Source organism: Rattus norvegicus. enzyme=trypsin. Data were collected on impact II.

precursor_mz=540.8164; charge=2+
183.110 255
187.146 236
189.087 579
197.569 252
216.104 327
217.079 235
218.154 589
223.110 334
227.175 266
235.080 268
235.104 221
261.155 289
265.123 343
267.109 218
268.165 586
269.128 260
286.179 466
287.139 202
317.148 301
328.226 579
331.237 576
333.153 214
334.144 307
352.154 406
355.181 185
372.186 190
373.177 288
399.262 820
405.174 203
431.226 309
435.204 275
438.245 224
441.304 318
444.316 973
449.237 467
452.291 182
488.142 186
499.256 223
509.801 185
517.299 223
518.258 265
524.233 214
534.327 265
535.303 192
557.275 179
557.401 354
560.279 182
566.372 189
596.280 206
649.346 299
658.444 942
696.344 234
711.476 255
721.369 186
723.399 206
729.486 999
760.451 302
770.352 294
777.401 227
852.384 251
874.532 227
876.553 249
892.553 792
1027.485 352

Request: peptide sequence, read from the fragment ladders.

The precursor ion at m/z 540.8164 carries charge 2+, so its neutral mass is 1079.618 Da.

Take water plus a proton (19.018) as the start and read the y series from the C-terminus:
y2 218.154: +199.136 = a gap (could be A + K, in either order)
y3 331.237: +113.083 = L/I
y4 444.316: +113.079 = L/I
y5 557.401: +113.085 = L/I
y6 658.444: +101.043 = T
y7 729.486: +71.042 = A
y8 892.553: +163.067 = Y
From the final y ion to the whole peptide (MH+): 188.07 = a gap (could be G + M, or S + T, in either order)

Series: b; read from: N-terminus; start: a proton (1.007):
b2 189.087: +188.080 = a gap (could be G + M, or S + T, in either order)
b3 352.154: +163.067 = Y
b5 524.233: +172.079 = a gap (could be A + T, in either order)

These steps get as far as <188.080>YATLLL<199.136>, leaving the gaps open. Each L may be isoleucine.

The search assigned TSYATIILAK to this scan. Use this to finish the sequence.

Gap 188.080 -> TS (188.080)
Gap 199.136 -> AK (199.132)
Total: 1079.623 Da calculated, 1079.618 Da from the precursor.

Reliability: almost certain
Annotated peaks: y2 (218.154); y3 (331.237); y4 (444.316); y5 (557.401); y6 (658.444); y7 (729.486); y8 (892.553); b2 (189.087); b3 (352.154); b5 (524.233); y7-H2O (711.476); y8-H2O (874.532); b3-H2O (334.144); b4-H2O (405.174); internal-TII (328.226); internal-ATII (399.262); internal-TIIL (441.304); internal-YATI (449.237)